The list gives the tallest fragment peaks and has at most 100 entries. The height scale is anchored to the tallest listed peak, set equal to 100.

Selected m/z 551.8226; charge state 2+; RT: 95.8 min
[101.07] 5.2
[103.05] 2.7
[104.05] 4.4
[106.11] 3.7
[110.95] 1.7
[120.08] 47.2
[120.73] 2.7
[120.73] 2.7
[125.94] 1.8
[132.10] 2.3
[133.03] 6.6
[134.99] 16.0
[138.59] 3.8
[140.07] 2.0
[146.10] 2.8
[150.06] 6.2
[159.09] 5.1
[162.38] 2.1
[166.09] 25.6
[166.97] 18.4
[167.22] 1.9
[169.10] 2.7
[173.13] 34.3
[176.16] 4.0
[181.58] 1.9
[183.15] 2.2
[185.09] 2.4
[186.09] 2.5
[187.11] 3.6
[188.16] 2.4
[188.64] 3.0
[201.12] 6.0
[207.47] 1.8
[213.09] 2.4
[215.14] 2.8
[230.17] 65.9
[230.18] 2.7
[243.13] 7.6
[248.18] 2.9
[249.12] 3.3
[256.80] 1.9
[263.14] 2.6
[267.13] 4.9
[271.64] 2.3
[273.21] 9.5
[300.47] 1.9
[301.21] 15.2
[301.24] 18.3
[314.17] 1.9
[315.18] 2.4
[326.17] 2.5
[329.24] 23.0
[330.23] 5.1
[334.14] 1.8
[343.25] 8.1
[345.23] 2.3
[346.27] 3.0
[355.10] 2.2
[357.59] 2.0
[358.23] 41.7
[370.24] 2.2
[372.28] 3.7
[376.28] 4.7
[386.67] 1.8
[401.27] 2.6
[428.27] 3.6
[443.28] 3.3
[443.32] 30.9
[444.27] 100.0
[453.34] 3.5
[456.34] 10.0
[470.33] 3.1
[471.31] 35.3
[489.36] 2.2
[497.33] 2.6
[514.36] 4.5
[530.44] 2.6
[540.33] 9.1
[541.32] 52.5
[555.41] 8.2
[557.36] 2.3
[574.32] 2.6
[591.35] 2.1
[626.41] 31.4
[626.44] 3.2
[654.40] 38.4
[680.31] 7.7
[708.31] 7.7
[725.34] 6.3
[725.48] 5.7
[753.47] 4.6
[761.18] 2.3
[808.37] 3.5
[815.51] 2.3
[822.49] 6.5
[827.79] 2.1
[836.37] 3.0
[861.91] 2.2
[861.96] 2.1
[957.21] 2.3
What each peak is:
y1+ 150.06
y2+ 263.14
b1+ 329.24
b2+ 444.27
b3+ 541.32
b4+ 654.40
b5+ 753.47
b6-H2O+ 822.49
a1+ 301.24
a4+ 626.41
a5+ 725.48
internal DPL 326.17
M immonium 104.05
intact tag 230.17
Candidate peptides:
- (+229.16)-VDPLVSLM 0.99
Modified residues: a TMT 6/10/11-plex tag on the N-terminus
Elemental formula: C47[13C]4H88N9[15N]O14S
Error: -0.0 ppm
Explained intensity: 40%
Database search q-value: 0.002
Precursor neutral mass: 1101.631 Da

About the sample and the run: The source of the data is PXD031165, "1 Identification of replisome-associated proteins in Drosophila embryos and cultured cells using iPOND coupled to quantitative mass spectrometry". Species: Drosophila melanogaster. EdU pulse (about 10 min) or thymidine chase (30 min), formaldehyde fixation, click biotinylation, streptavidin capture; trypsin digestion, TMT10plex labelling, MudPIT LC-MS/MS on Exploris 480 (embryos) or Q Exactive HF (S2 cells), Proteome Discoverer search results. The sample: material: whole embryos; time: 3-5 h after egg laying (post-MZT); extract: iPOND streptavidin pull-down of EdU-labelled nascent chromatin; multiplexed conditions: EdU pulse and thymidine chase replicates. Proteolysis was carried out with trypsin. Fragmentation technique: HCD.